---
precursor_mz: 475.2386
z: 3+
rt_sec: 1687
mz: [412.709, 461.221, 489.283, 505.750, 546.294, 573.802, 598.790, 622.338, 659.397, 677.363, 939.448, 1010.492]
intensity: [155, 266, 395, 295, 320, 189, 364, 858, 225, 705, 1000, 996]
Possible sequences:
1. LNWAS(fo)FSTGEKR: likely, 80%
Assigned peaks: 412.709: y7 2+; 461.221: y8-H2O 2+; 489.283: y4; 505.750: y9 2+; 598.790: y10 2+; 677.363: y6; 939.448: y8; 1010.492: y9

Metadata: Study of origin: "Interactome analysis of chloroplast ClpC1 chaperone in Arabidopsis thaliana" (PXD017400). Source species: Arabidopsis thaliana. The sample: material: rosette leaf, StrepTactin affinity eluate. The digestion used trypsin. Which instrument? Q Exactive.